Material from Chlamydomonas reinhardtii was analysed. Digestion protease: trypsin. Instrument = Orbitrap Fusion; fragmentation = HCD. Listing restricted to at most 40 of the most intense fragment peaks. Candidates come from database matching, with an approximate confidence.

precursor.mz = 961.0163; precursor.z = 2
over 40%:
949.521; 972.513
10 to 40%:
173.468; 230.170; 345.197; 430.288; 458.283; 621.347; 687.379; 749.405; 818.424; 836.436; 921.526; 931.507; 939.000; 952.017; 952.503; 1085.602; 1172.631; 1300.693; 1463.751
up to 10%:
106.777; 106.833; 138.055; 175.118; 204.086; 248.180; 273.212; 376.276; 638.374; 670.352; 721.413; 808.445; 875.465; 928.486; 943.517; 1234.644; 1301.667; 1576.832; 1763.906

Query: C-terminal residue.
Arginine (R).

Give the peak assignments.
y1 = 175.118; y7 = 687.379; y9 = 875.465; y10 = 972.513; y11 = 1085.602; y12 = 1172.631; y13 = 1300.693; y14 = 1463.751; y15 = 1576.832; b1 = 345.197; b2 = 458.283; b3 = 621.347; b4 = 749.405; b5 = 836.436; b6 = 949.521; b9 = 1234.644; y7-NH3 = 670.352; b5-H2O = 818.424; b6-H2O = 931.507; a2 = 430.288; a4 = 721.413; a5 = 808.445; a6 = 921.526; prec-H2O^2+ = 952.017; prec-NH3^2+ = 952.503; whole tag = 230.170

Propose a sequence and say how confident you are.
* (tmt)-DIYQSLPSTPSAVTGR (prob. 99%)